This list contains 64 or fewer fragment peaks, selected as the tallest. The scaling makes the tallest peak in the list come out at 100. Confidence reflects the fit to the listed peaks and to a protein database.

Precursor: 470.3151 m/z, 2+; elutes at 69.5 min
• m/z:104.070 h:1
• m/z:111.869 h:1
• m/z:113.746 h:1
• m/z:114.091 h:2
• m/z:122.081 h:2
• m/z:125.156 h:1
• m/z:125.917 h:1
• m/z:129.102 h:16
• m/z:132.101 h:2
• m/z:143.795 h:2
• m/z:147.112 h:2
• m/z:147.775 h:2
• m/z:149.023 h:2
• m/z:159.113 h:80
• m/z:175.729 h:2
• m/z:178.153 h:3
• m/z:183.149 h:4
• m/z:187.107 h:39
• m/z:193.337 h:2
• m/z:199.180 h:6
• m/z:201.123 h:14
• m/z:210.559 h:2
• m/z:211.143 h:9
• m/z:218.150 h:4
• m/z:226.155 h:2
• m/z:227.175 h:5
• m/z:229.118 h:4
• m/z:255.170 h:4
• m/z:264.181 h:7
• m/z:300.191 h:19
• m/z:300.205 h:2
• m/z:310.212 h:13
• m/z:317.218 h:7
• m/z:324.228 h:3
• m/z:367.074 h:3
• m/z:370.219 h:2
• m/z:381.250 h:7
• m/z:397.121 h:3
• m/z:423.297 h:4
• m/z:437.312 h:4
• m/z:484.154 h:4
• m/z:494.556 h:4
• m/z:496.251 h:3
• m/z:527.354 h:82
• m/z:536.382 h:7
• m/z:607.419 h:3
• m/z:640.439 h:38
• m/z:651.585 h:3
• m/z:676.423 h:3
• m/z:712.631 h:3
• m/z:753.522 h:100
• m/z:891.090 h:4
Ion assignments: {"y7": 753.522, "y5": 527.354, "a2": 159.113, "b2": 187.107, "y6": 640.439, "b3": 300.191, "y1-18": 129.102, "y2-17": 201.123, "internal PLV": 310.212, "internal LP": 211.143, "y3": 317.218, "internal PLVA": 381.250, "y5^2+": 264.181, "internal LL-28": 199.180, "internal LL": 227.175, "internal LP-28": 183.149, "y2": 218.150, "internal VLLP": 423.297, "internal LLPL": 437.312, "internal LLP": 324.228, "y1": 147.112}
Call: SVLLPLVAK
P(correct): 99%
Alternatives: none
Modifications: none
Elemental formula: C45H82N10O11
Calculated monoisotopic mass: 938.6165 Da
Intensity explained: 85%
Species: Homo sapiens
Observed mass: 938.616 Da
Stretches of unproven order: S1-V2, P5-L6

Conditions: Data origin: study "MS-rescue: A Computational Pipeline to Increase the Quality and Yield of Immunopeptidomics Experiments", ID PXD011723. The specimen is from Homo sapiens. No protease step here; the peptides were measured undigested. Source instrument: Orbitrap Fusion Lumos.